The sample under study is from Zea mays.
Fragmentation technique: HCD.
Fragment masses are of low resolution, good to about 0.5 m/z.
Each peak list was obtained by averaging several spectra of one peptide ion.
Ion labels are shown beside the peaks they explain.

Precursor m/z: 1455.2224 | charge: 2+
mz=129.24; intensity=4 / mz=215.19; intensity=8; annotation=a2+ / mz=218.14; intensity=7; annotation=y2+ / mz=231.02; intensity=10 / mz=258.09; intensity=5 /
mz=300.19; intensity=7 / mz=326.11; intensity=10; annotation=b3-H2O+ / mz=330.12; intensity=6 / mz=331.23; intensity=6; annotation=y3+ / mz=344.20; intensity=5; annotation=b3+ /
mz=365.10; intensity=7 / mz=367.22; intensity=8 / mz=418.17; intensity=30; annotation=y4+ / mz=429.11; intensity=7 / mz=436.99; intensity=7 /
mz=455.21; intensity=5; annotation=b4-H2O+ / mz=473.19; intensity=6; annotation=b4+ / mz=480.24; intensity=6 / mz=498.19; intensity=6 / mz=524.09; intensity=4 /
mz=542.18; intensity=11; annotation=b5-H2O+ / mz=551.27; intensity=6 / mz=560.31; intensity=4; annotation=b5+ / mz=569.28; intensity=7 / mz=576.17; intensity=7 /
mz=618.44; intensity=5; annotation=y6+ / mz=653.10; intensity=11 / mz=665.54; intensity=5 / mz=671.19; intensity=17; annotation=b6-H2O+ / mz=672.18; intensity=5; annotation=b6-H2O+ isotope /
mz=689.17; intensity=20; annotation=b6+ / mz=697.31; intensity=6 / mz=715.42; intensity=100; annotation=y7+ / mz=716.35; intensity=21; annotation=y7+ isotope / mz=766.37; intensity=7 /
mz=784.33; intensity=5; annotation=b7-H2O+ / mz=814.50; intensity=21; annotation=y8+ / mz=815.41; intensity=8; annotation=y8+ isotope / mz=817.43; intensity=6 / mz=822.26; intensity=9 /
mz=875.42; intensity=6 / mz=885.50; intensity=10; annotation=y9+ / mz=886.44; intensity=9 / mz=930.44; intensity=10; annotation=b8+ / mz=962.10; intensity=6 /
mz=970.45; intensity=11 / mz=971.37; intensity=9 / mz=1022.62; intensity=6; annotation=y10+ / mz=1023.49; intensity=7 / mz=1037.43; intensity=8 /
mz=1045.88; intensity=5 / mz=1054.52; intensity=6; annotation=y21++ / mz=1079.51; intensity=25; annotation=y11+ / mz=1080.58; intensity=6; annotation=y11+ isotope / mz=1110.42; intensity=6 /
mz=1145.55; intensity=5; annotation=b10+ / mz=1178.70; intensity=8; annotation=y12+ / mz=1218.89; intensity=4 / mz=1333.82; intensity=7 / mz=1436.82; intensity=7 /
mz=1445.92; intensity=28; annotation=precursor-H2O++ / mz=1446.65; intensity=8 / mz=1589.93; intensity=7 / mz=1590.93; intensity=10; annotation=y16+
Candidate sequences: {"EITESELQQSSSPN[Deamidated]AEVGHAVPSISLAK": "80%", "EITESELQQ[Deamidated]SSSPNAEVGHAVPSISLAK": "15%"}
The peaks do not settle the modification site.